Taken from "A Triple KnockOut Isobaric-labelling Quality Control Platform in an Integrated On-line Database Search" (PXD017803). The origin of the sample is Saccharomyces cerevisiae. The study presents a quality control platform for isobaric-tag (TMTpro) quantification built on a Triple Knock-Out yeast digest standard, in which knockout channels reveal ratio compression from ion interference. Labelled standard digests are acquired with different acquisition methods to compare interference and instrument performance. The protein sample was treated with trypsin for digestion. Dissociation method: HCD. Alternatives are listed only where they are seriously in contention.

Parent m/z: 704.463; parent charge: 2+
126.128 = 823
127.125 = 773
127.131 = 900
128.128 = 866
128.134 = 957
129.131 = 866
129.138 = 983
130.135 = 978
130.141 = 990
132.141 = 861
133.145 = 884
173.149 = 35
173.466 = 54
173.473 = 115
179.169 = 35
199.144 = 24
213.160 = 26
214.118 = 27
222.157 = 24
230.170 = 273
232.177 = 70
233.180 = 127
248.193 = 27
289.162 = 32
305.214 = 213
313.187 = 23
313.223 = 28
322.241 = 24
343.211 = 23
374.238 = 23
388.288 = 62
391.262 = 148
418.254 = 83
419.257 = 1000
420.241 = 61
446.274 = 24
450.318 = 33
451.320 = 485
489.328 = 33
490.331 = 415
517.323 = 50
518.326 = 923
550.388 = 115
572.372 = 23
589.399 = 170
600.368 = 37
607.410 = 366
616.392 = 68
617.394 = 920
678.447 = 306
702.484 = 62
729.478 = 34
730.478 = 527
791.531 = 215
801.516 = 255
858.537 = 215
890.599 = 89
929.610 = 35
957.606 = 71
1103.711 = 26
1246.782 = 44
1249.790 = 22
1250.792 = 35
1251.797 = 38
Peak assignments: y1 at 451.320, y2 at 550.388, y3 at 607.410, y4 at 678.447, y5 at 791.531, y6 at 890.599, b1 at 419.257, b2 at 518.326, b3 at 617.394, b4 at 730.478, b5 at 801.516, b6 at 858.537, b7 at 957.606, b3-NH3 at 600.368, a1 at 391.262, a2 at 490.331, a3 at 589.399, a4 at 702.484, a7 at 929.610, tag ion at 305.214
Top candidate: [iTRAQ8plex]-NVVLAGVK[iTRAQ8plex], 0.99
Modifications: an iTRAQ 8-plex tag on the N-terminus and an iTRAQ 8-plex tag on K8
Theoretical neutral mass: 1406.9071 Da
Explained intensity: 36%
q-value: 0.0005
Protein: Ubiquitin-activating enzyme E1 1 (UBA1, P22515)
Neutral mass: 1406.911 Da